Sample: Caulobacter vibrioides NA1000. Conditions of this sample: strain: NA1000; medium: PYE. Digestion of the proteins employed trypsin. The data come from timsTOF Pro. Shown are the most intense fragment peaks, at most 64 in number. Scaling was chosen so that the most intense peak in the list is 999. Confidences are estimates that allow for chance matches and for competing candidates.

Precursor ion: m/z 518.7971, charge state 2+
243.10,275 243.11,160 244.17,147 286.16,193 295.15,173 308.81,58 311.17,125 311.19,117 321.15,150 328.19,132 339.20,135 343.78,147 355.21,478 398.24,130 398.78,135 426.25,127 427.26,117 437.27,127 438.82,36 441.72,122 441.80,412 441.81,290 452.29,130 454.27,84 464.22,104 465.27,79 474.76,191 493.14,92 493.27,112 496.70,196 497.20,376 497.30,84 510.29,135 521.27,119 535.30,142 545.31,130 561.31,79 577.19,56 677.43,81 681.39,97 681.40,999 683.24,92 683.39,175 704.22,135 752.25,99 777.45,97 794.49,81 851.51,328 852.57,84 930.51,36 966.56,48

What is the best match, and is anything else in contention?
ANGIVQVHAK (almost certain, 98%)

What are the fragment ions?
b3 = 243.11; y3 = 355.21; internal-GIVQ = 398.24; y8(2+) = 426.25; y4 = 454.27; y9-NH3(2+) = 474.76; parent-NH3(2+) = 510.29; y6 = 681.40; y7-NH3 = 777.45; y7 = 794.49; y8 = 851.51

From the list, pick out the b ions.
b3.

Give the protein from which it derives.
Chaperone protein DnaK (dnaK, P20442), residues 475 to 484.